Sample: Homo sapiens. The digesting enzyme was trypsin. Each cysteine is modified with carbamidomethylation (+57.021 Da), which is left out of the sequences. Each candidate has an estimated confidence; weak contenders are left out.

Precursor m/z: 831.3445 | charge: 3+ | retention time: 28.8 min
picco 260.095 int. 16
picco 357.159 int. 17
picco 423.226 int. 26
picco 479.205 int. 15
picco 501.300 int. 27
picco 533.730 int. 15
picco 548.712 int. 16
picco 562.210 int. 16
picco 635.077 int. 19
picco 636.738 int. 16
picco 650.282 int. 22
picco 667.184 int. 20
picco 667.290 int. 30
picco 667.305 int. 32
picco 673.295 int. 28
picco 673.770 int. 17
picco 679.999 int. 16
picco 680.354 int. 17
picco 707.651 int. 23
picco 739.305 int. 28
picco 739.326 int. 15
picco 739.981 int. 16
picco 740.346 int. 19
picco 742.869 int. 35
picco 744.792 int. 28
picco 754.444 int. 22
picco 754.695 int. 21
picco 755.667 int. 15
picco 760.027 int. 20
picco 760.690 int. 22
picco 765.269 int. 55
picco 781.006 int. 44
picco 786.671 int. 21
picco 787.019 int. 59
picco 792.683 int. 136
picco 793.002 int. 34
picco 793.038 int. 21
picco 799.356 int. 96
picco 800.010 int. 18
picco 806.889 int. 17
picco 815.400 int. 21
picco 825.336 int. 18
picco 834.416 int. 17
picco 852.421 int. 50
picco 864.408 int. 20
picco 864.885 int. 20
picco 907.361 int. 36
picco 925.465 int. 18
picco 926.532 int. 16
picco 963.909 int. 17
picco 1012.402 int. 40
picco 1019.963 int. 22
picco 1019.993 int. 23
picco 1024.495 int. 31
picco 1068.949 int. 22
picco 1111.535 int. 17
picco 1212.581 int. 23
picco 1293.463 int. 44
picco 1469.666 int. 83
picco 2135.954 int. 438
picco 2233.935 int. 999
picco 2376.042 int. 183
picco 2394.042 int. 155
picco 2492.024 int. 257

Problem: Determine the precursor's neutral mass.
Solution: 2491.012 Da, the result of (m/z minus 1.00728) times 3.

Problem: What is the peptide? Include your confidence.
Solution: EEPLS(+79.97)EEEPCTSTAIAS(+79.97)PEKK
Reliability: 99%
Other contenders: none found

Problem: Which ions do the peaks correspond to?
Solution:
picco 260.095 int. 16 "n/a"
picco 357.159 int. 17 "n/a"
picco 423.226 int. 26 "n/a"
picco 479.205 int. 15 "n/a"
picco 501.300 int. 27 "y4"
picco 533.730 int. 15 "n/a"
picco 548.712 int. 16 "n/a"
picco 562.210 int. 16 "n/a"
picco 635.077 int. 19 "n/a"
picco 636.738 int. 16 "n/a"
picco 650.282 int. 22 "y5-H2O"
picco 667.184 int. 20 "n/a"
picco 667.290 int. 30 "b6-H3PO4"
picco 667.305 int. 32 "n/a"
picco 673.295 int. 28 "n/a"
picco 673.770 int. 17 "n/a"
picco 679.999 int. 16 "n/a"
picco 680.354 int. 17 "n/a"
picco 707.651 int. 23 "n/a"
picco 739.305 int. 28 "n/a"
picco 739.326 int. 15 "y6"
picco 739.981 int. 16 "n/a"
picco 740.346 int. 19 "n/a"
picco 742.869 int. 35 "n/a"
picco 744.792 int. 28 "n/a"
picco 754.444 int. 22 "y7-H3PO4"
picco 754.695 int. 21 "n/a"
picco 755.667 int. 15 "n/a"
picco 760.027 int. 20 "n/a"
picco 760.690 int. 22 "n/a"
picco 765.269 int. 55 "b6"
picco 781.006 int. 44 "n/a"
picco 786.671 int. 21 "n/a"
picco 787.019 int. 59 "n/a"
picco 792.683 int. 136 "n/a"
picco 793.002 int. 34 "n/a"
picco 793.038 int. 21 "n/a"
picco 799.356 int. 96 "n/a"
picco 800.010 int. 18 "n/a"
picco 806.889 int. 17 "n/a"
picco 815.400 int. 21 "y15-H3PO4^2"
picco 825.336 int. 18 "precursor-H2O^3"
picco 834.416 int. 17 "y7-H2O"
picco 852.421 int. 50 "y7"
picco 864.408 int. 20 "n/a"
picco 864.885 int. 20 "n/a"
picco 907.361 int. 36 "n/a"
picco 925.465 int. 18 "n/a"
picco 926.532 int. 16 "y9-H3PO4"
picco 963.909 int. 17 "n/a"
picco 1012.402 int. 40 "y17^2"
picco 1019.963 int. 22 "y18-H3PO4^2"
picco 1019.993 int. 23 "n/a"
picco 1024.495 int. 31 "y9"
picco 1068.949 int. 22 "y18^2"
picco 1111.535 int. 17 "y10"
picco 1212.581 int. 23 "y11"
picco 1293.463 int. 44 "n/a"
picco 1469.666 int. 83 "y13"
picco 2135.954 int. 438 "y19-H3PO4"
picco 2233.935 int. 999 "y19"
picco 2376.042 int. 183 "n/a"
picco 2394.042 int. 155 "n/a"
picco 2492.024 int. 257 "precursor"